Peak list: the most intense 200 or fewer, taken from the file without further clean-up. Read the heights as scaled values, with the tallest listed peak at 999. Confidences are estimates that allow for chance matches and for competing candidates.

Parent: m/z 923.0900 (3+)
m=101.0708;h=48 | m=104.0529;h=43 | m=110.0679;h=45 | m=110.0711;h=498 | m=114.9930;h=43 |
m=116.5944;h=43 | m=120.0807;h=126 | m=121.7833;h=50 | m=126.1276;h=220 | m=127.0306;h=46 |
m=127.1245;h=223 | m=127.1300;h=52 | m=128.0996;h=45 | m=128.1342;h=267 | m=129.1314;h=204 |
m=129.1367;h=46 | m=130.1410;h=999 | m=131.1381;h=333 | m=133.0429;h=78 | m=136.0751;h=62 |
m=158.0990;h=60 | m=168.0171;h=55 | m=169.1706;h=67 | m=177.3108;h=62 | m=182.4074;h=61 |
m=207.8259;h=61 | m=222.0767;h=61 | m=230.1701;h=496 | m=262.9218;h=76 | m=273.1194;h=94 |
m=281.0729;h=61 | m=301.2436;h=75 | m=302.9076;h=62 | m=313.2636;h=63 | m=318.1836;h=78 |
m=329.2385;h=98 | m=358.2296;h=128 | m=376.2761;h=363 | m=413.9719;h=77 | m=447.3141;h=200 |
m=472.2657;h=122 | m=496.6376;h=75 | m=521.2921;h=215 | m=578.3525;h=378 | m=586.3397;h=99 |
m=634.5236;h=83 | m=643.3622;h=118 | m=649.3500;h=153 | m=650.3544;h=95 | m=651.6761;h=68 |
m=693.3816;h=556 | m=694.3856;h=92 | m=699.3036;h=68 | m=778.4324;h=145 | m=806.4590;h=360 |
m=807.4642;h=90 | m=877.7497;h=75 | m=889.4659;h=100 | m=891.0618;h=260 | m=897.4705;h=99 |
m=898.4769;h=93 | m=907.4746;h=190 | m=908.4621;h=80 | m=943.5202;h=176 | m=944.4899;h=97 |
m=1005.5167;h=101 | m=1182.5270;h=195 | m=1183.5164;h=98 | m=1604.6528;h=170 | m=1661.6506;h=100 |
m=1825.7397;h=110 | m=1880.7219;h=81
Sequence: (tmt)-VQEGYTC(cam)DC(cam)FDGYHLDMAK(tmt)
How sure: almost certain
Elemental formula: C114[13C]8H181N27[15N]2O38S3
Calculated mass: 2766.2494 Da
Intensity explained: 67%
Bond coverage: 12 of 18
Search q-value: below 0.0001
From protein: Latent transforming growth factor beta binding protein 1 (LTBP1, A0ABI7WTN2)
Residues: 1635-1653
Neutral mass: 2766.248 Da
Residues whose order the peaks leave open: Q2-E3, Y5-T6, C7-D8, C9-D11, G12-Y13
Labelled peaks: 101.0708 imm(Q); 104.0529 imm(M); 110.0711 imm(H); 120.0807 imm(F); 126.1276 tag reporter; 127.1245 tag reporter; 127.1300 tag reporter; 128.1342 tag reporter; 129.1314 tag reporter; 129.1367 tag reporter; 130.1410 tag reporter; 131.1381 tag reporter; 133.0429 imm(C(cam)); 136.0751 imm(Y); 230.1701 intact tag; 301.2436 a1; 329.2385 b1; 376.2761 y1; 447.3141 y2; 472.2657 y6^2+; 578.3525 y3; 586.3397 b3; 643.3622 b4; 693.3816 y4; 694.3856 y4 isotope; 806.4590 y5; 807.4642 y5 isotope; 889.4659 b6-H2O; 907.4746 b6; 943.5202 y6; 1182.5270 b8; 1604.6528 b11

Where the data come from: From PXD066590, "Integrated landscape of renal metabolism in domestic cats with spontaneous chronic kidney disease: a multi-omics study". The specimen is from Felis catus. Experimental condition: material: kidney medulla. The digest was prepared with trypsin. Measured on Orbitrap Fusion Lumos.